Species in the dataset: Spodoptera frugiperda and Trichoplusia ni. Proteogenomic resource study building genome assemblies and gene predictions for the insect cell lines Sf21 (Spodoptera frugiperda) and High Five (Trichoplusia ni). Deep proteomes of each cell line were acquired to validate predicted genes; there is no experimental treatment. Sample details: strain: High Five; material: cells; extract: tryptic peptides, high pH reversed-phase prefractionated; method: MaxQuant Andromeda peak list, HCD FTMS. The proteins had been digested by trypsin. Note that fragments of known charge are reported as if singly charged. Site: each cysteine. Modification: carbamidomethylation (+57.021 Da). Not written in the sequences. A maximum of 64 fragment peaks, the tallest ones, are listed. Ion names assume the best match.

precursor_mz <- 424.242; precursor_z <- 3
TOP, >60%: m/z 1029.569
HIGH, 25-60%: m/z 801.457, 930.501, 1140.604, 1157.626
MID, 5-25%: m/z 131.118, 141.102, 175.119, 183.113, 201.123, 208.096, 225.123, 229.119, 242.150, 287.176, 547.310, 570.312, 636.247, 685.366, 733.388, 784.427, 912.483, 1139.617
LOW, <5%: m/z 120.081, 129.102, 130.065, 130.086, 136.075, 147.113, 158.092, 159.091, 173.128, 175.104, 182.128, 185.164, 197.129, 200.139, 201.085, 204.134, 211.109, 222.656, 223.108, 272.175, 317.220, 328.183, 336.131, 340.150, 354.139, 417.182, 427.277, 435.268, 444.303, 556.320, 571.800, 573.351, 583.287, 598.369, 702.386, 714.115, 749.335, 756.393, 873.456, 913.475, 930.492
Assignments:
y1-NH3	158.09
y1	175.12
int(VE-CO)	201.12
int(VE-H2O)	211.11
y3^2+	222.66
b2-NH3	225.12
int(VE)	229.12
b2	242.15
y4^2+	287.18
y3-NH3	427.28
y3	444.30
y4-NH3	556.32
y9-H2O^2+	570.31
y4	573.35
y5-NH3	685.37
y5	702.39
y6-NH3	784.43
y6	801.46
y7-H2O	912.48
y7-NH3	913.48
y7	930.50
y8	1029.57
y9-H2O	1139.62
y9-NH3	1140.60
y9	1157.63
Peptide: LQVEVEELRR
Match confidence: confident
Lower-ranked matches: -
Molecular formula: C54H95N17O18
Matched intensity: 77%
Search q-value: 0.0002
Order not shown by the fragments: L8-R9